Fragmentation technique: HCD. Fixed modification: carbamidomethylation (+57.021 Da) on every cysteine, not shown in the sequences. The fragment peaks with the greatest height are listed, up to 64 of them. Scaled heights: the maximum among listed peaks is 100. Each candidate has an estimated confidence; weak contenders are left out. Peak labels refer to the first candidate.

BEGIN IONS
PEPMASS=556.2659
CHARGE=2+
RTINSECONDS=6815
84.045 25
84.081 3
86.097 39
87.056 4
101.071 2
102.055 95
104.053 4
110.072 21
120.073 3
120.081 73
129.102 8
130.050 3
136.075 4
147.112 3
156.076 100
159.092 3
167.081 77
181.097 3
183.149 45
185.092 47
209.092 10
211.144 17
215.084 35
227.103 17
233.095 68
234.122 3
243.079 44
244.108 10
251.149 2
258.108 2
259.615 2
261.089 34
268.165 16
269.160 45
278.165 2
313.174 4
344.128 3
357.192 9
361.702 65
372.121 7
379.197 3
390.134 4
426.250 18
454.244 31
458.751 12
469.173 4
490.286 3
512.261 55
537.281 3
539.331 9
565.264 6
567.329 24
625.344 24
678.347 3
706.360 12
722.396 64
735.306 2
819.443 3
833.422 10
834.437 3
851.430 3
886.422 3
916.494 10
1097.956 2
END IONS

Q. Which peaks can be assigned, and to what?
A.
- immonium E-H2O, 84.05
- immonium L/I, 86.10
- a1, 102.06
- immonium M, 104.05
- immonium H, 110.07
- y1, 156.08
- immonium W, 159.09
- int. PL-CO, 183.15
- int. EP-H2O, 209.09
- int. PL, 211.14
- int. EP, 227.10
- a2, 233.10
- b2-H2O, 243.08
- int. GW, 244.11
- y2-H2O, 251.15
- b2, 261.09
- int. PLG, 268.17
- y2, 269.16
- y5²⁺, 313.17
- int. LGW, 357.19
- y6²⁺, 361.70
- b3-H2O, 372.12
- b3, 390.13
- int. PLGW, 454.24
- b4-H2O, 469.17
- y4, 512.26
- int. PLGWI, 567.33
- y5, 625.34
- y6, 722.40
- y7-H2O, 833.42

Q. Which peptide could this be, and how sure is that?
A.
1. EMEPLGWIH	99%